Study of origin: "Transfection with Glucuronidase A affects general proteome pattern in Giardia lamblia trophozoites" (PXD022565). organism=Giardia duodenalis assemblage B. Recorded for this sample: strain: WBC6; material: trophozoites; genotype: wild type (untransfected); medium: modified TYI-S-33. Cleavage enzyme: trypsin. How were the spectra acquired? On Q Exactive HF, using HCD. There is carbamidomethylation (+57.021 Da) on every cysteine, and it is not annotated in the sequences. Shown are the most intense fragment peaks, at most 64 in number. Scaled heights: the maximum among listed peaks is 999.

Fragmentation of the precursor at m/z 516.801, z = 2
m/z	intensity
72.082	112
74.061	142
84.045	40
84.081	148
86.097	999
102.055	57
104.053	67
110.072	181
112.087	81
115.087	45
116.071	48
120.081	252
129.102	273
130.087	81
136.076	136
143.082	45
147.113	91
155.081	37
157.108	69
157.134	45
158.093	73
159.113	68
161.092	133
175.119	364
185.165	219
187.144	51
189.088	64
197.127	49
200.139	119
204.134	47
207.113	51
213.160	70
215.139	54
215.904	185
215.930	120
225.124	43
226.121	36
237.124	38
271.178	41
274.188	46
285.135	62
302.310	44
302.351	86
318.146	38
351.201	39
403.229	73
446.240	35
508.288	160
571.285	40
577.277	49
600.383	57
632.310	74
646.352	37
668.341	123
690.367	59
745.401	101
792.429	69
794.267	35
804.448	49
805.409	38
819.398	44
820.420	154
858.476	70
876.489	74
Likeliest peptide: RFEGAALLR
Confidence: 99%
Mods: none
Monoisotopic mass: 1031.5876 Da
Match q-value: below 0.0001
Residues whose order the peaks leave open: F2-E3, G4-A6
Interpreted peaks:
- 86.097: Imm-L/I
- 175.119: y1
- 120.081: Imm-F
- 508.288: precursor-NH3 2+
- 745.401: b7
- 112.087: Imm-R-NH3
- 632.310: b6
- 876.489: y8
- 158.093: y1-NH3
- 858.476: b8
- 157.108: y1-H2O
- 600.383: y6
- 102.055: Imm-E
- 271.178: y2-NH3
- 84.045: Imm-E-H2O